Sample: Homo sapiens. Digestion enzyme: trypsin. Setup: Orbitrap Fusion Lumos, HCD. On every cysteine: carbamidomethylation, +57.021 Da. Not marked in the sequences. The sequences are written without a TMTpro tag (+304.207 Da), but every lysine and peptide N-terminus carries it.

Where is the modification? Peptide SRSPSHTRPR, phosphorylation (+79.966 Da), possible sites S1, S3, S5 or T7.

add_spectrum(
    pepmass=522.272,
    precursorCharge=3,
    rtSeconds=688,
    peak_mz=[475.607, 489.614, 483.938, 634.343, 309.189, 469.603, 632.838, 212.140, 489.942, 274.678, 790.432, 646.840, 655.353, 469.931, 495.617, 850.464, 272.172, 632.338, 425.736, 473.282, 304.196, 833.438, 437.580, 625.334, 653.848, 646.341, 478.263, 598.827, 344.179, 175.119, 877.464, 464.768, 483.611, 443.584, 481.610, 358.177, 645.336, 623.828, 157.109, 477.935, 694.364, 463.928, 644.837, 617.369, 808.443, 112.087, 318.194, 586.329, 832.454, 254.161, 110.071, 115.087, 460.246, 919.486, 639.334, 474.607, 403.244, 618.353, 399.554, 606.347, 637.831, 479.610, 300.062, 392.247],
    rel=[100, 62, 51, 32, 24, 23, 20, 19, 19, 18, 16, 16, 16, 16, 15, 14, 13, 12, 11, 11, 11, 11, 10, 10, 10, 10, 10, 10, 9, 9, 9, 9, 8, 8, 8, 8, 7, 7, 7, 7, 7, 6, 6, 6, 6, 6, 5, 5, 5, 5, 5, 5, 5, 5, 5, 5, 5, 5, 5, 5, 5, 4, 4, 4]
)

Looking at b2²⁺ at 274.678 and b1 at 392.247, the match is with S3, not with S1. Take b3²⁺ at 358.177, y7²⁺ at 425.736 and y7 at 850.464: this evidence fits S3 and not S5. Take b3²⁺ at 358.177, y7²⁺ at 425.736 and y7 at 850.464: this evidence fits S3 and not T7. The site of modification is S3; the peptide is SRS[+79.9663]PSHTRPR.

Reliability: 0.99
Assigned peaks: 110.07 [H immonium]; 112.09 [R-NH3 immonium]; 157.11 [y1-H2O]; 175.12 [y1]; 254.16 [y2-H2O]; 272.17 [y2]; 274.68 [b2²⁺]; 309.19 [b3-H3PO4²⁺]; 358.18 [b3²⁺]; 392.25 [b1]; 425.74 [y7²⁺]; 460.25 [y8-H3PO4²⁺]; 489.61 [p-H3PO4³⁺]; 617.37 [b3-H3PO4]; 832.45 [y7-H2O]; 833.44 [y7-NH3]; 850.46 [y7]; 919.49 [y8-H3PO4]